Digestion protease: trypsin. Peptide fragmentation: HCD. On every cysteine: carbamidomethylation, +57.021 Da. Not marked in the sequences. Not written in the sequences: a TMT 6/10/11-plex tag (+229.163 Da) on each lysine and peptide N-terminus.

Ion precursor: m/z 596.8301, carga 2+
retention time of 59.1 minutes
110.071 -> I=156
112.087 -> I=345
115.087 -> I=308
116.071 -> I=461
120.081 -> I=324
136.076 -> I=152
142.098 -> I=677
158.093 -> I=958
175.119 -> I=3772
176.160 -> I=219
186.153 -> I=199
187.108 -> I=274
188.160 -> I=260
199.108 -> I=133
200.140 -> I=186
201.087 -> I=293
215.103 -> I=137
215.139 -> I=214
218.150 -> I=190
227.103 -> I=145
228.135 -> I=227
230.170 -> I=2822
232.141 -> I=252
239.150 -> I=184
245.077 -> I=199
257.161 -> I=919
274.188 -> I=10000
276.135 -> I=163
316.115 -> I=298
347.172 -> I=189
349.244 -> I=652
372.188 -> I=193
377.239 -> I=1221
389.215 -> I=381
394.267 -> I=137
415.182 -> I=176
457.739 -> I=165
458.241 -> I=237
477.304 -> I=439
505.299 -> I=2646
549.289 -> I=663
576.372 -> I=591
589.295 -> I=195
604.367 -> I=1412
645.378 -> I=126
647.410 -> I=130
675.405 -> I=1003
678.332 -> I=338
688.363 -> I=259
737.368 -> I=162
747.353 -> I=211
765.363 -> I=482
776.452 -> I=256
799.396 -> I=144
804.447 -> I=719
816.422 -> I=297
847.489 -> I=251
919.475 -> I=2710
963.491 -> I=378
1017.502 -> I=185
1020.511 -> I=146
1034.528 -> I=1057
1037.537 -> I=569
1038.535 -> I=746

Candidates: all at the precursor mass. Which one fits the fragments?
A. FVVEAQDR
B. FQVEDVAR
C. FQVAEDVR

C - FQVAEDVR. b and y ions matched in the spectrum: 3 for A, 7 for B and 12 for C.

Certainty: almost certain
Ions assigned:
112.09	immonium R-NH3
120.08	immonium F
158.09	y1-NH3
175.12	y1
187.11	int DV-CO
200.14	int QV-CO
201.09	int AE
215.10	int DV
228.14	int QV
230.17	intact tag
245.08	int ED
257.16	y2-NH3
274.19	y2
316.12	int AED
349.24	a1
372.19	y3-NH3
377.24	b1
389.22	y3
415.18	int VAED
477.30	a2
505.30	b2
576.37	a3
589.30	y5
604.37	b3
647.41	a4
675.41	b4
688.36	y6
776.45	a5
799.40	y7-NH3
804.45	b5
816.42	y7
919.48	b6